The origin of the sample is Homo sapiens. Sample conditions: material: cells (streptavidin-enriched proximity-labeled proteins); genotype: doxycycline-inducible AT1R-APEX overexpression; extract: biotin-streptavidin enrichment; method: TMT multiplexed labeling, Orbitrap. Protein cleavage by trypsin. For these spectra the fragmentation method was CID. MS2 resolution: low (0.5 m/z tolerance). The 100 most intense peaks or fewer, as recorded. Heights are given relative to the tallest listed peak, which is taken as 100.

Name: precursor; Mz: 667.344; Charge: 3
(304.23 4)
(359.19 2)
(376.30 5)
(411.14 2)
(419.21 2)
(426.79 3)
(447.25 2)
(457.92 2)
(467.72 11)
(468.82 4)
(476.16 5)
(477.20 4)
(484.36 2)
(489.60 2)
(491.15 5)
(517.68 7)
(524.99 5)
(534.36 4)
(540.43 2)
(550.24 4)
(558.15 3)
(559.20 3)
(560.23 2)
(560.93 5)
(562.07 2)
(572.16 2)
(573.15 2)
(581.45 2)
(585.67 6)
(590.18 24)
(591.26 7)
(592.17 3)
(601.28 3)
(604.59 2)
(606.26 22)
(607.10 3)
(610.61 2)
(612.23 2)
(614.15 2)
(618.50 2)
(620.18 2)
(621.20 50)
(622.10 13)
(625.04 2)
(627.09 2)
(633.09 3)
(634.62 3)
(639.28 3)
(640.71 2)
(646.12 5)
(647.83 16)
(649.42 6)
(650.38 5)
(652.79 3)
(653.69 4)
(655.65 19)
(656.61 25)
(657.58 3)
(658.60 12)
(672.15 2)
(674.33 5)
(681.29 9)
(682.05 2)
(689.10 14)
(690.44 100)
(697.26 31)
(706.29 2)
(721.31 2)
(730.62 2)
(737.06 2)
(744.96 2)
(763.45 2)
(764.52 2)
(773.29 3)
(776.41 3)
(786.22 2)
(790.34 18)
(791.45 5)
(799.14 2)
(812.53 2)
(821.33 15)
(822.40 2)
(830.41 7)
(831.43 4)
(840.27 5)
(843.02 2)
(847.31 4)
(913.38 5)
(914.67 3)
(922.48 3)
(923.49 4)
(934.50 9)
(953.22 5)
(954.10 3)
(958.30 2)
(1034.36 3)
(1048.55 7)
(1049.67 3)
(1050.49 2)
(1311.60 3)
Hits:
* (tmt)-EFDPTITDASLSLPSR plus a sodium ion in place of a proton (+21.982 Da), site not determined (confidence 0.90)
Protein match: Caldesmon (CALD1, Q05682)
Location: 120-135
Observed mass: 1999.010 Da
Assignments:
559.20,y5
830.41,y8 +ASL
484.36,y9²⁺ +D(na)
690.44,y13²⁺
681.29,y13-H2O²⁺
621.20,b3 or b9²⁺
821.33,y15²⁺ or b13²⁺
831.43,y8 13C